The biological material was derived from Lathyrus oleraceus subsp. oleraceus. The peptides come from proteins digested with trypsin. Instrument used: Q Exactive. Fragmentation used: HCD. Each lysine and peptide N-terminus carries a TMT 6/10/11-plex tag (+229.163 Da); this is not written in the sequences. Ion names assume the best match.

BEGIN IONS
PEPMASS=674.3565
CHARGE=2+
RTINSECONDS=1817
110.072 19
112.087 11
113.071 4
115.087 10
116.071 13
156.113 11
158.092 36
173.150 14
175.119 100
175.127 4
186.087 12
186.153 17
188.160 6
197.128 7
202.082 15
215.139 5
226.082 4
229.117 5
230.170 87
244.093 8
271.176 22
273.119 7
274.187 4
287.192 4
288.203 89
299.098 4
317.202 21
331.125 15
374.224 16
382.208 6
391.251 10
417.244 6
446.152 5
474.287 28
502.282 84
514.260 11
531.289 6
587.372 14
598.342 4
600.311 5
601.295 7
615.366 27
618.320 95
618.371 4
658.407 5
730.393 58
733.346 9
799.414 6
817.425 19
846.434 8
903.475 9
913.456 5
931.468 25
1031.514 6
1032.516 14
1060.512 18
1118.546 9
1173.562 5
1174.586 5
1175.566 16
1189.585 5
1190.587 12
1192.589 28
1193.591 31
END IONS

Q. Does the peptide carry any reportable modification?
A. Modifications to report: none.

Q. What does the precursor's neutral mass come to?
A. Subtract 1.00728 from the m/z and multiply the result by 2: 1346.698 Da.

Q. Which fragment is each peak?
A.
  112.087 imm. R-NH3
  158.092 y1-NH3
  175.119 y1
  186.087 internal GQ
  202.082 internal SN
  226.082 internal NE-H2O
  229.117 internal ID
  230.170 tag ion
  244.093 internal NE
  271.176 y2-NH3
  288.203 y2
  317.202 b1
  331.125 internal SNE
  374.224 b2
  417.244 y3
  446.152 internal DSNE
  474.287 a3
  502.282 b3
  514.260 y4-NH3
  531.289 y4
  587.372 a4
  598.342 b4-NH3
  600.311 y5-H2O
  601.295 y5-NH3
  615.366 b4
  618.320 y5
  730.393 b5
  733.346 y6
  799.414 b6-H2O
  817.425 b6
  846.434 y7
  903.475 a7
  913.456 b7-H2O
  931.468 b7
  1031.514 y9
  1032.516 a8
  1060.512 b8

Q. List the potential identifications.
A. SGQIDSNELR - near certain, 99%

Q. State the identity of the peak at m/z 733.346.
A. m/z 733.346 = y6; the last 6 residues (DSNELR), charge 1+.